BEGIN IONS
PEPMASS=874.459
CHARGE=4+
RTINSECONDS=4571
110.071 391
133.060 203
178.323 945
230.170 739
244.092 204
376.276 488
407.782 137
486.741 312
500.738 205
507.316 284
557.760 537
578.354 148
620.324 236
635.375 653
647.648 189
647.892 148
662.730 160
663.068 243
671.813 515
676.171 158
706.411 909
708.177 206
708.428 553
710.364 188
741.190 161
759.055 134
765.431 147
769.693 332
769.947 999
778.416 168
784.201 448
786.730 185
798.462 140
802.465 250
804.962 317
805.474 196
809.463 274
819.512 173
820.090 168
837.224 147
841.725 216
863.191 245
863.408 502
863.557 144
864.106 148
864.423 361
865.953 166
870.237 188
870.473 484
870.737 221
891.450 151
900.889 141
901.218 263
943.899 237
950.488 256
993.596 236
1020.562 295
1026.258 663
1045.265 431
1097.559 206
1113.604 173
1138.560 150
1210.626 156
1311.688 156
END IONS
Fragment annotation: 110.071 is imm H | 230.170 is whole tag | 376.276 is y1 | 500.738 is b6^2 | 507.316 is y2 | 557.760 is b7^2 | 578.354 is y3 | 620.324 is b3 | 635.375 is y4 | 671.813 is b9^2 | 706.411 is y5 | 759.055 is b15^3 | 805.474 is y6 | 863.408 is b5 | 1020.562 is y8
Likeliest peptide: (tmt)-QFDQDHNLDLAEK(tmt)DFTVNTVAGAMK(tmt) (near certain, 99%)
Modifications: a TMT 6/10/11-plex tag on the N-terminus, a TMT 6/10/11-plex tag on K13 and a TMT 6/10/11-plex tag on K25; Chemical formula: C145[13C]12H247N36[15N]3O48S; Matched intensity: 32%; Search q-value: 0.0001; Protein match: Rho GTPase-activating protein 35 (ARHGAP35, Q9NRY4); Taxon: Homo sapiens

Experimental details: The sample originates from Homo sapiens. The sample: material: cultured cells. The peptides come from proteins digested with trypsin. MS2 spectra: HCD, acquired on Orbitrap Fusion Lumos.